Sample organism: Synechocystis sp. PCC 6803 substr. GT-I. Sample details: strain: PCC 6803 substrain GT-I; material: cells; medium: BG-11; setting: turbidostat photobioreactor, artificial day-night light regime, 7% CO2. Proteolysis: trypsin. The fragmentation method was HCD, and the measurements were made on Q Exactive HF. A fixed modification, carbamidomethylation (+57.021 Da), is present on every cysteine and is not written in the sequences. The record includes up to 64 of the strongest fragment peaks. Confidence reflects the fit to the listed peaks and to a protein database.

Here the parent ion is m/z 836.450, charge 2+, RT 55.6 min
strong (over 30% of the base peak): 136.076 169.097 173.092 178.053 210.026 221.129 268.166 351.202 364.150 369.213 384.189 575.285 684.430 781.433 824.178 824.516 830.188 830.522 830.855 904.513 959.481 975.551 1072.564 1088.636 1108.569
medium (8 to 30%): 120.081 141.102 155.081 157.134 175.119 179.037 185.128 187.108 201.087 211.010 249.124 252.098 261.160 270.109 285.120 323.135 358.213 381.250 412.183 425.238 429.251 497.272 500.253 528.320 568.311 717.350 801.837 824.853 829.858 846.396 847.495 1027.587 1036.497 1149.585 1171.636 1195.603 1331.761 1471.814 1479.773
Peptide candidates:
- SVVSQVILQ[+0.9840]ADDQLR (95%)
Modified residues: deamidation on Q9 | Theoretical neutral mass: 1670.8839 Da | Bonds covered: 7 of 14 | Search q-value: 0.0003 | From protein: Allophycocyanin subunit alpha-B (apcD, P72870) | Residues: 2-16 | Species: Synechocystis sp. | Neutral mass: 1670.885 Da
Fragment annotation:
ion	m/z
b3-18	268.166
b2-18	169.097
y9	1072.564
y8	959.481
b2	187.108
y7	846.396
y6	717.350
y10	1171.636
b14-18	1479.773
y1	175.119